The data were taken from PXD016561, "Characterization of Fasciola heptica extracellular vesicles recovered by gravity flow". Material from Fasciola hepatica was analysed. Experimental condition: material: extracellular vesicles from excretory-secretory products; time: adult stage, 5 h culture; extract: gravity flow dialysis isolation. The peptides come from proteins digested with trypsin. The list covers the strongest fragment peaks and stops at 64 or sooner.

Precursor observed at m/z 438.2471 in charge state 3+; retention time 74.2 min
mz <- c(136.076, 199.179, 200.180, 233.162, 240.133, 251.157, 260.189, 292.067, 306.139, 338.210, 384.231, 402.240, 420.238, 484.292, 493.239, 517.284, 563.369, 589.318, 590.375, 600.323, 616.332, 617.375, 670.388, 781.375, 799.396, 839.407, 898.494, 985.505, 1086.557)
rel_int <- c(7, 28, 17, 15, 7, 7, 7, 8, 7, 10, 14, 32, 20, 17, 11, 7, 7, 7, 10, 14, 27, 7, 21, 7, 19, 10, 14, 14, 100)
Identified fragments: {"199.18": "a2", "484.29": "y4", "600.32": "y10^2", "799.40": "y6", "898.49": "y7", "985.51": "y8", "1086.56": "y9"}
Candidate: LITSVEWSHLK - 0.99
Mods: none
Molecular formula: C61H97N15O17
Theoretical neutral mass: 1311.7187 Da
Mass error: +0.6 ppm
Intensity explained: 44%
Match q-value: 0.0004
Source protein: Phospholipid-transporting ATPase (D915_004130, A0A4E0RZR0)
Position in protein: 727-737
Species: Fasciola hepatica
Measured neutral mass: 1311.719 Da
Order not shown by the fragments: E6-W7, S8-K11